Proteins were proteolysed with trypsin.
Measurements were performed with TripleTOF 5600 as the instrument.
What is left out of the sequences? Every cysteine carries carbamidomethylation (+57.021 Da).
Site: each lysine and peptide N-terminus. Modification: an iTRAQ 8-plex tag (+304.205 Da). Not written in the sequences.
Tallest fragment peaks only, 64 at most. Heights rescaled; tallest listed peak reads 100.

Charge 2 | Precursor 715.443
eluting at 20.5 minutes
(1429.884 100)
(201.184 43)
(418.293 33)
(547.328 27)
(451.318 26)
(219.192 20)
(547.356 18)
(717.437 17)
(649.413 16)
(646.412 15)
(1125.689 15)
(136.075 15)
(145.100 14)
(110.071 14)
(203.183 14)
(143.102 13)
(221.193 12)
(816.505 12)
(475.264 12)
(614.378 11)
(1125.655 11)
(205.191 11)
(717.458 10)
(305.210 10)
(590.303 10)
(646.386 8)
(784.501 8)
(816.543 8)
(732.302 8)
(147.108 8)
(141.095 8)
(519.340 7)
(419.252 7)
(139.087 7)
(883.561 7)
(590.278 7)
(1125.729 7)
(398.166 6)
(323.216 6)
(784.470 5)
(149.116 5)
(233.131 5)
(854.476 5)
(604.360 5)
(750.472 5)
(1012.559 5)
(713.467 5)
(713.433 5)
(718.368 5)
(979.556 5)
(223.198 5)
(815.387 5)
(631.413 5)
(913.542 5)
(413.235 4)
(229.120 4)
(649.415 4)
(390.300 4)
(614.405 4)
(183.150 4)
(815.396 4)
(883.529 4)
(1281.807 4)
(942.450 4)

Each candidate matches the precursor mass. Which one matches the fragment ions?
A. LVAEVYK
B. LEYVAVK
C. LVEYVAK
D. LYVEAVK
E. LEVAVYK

Answer: E (LEVAVYK). How many b and y ions does each candidate match? 6 for A, 3 for B, 5 for C, 3 for D and 8 for E.

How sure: 95%
Ions assigned: 1429.884 is prec, 418.293 is b(1), 451.318 is y(1), 717.437 is b(4), 646.412 is b(3), 136.075 is imm Y, 816.505 is b(5), 614.378 is y(2), 305.210 is cleaved tag, 784.501 is y(4), 519.340 is a(2), 883.561 is y(5), 390.300 is a(1)